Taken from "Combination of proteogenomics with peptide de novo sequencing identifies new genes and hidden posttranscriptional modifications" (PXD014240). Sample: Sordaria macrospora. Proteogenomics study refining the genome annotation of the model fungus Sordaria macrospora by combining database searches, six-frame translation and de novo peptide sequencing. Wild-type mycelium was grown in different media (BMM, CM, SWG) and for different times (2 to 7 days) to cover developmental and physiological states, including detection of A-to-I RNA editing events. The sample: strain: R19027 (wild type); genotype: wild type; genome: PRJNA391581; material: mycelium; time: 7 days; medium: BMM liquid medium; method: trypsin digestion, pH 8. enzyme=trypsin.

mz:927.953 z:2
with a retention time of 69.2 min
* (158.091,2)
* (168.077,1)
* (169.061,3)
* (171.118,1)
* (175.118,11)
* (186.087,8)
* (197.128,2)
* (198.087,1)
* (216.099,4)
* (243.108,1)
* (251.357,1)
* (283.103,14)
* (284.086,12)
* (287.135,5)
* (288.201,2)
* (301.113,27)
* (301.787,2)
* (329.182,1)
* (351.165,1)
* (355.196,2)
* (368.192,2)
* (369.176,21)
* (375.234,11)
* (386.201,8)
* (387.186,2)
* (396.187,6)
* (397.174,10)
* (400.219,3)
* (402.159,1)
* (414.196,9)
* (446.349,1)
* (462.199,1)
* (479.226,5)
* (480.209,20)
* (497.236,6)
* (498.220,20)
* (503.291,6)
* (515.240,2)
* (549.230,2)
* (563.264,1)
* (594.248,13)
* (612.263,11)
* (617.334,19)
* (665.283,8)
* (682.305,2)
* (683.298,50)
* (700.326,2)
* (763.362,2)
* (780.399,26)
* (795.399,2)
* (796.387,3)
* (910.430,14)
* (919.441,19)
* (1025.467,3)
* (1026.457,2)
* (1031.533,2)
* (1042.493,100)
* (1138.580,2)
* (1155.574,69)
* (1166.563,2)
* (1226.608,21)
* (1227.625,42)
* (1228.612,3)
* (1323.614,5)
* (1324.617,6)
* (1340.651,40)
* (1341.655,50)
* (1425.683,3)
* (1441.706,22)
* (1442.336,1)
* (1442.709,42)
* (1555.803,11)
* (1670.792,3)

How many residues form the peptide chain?
Residues: 16.

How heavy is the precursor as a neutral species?
From (m/z − 1.00728) × 2 we get 1853.891 Da.

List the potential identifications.
QGDLTNAIDFYNQSLR
Confidence: 99%

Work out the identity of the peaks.
158.091 is a_2+; 168.077 is b_2-H2O+; 169.061 is b_2-NH3+; 175.118 is y_1+; 186.087 is b_2+; 198.087 is internal TN-H2O; 216.099 is internal TN; 243.108 is internal NQ; 283.103 is b_3-H2O+; 284.086 is b_3-NH3+; 287.135 is internal TNA; 288.201 is y_2+; 301.113 is b_3+; 329.182 is internal LTN; 375.234 is y_3+; 386.201 is a_4+; 387.186 is internal GDLT; 396.187 is b_4-H2O+; 397.174 is b_4-NH3+; 400.219 is internal LTNA; 414.196 is b_4+; 497.236 is b_5-H2O+; 498.220 is b_5-NH3+; 503.291 is y_4+; 515.240 is b_5+; 612.263 is b_6-NH3+; 617.334 is y_5+; 682.305 is b_7-H2O+; 683.298 is b_7-NH3+; 700.326 is b_7+; 763.362 is y_6-NH3+; 780.399 is y_6+; 795.399 is b_8-H2O+; 796.387 is b_8-NH3+; 910.430 is b_9-H2O+; 919.441 is p-NH3++; 1025.467 is y_8-NH3+; 1042.493 is y_8+; 1155.574 is y_9+; 1226.608 is y_10+; 1323.614 is y_11-NH3+; 1324.617 is y_11-NH3+ iso1; 1340.651 is y_11+; 1341.655 is y_11+ iso1; 1441.706 is y_12+

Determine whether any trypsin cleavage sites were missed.
None were missed.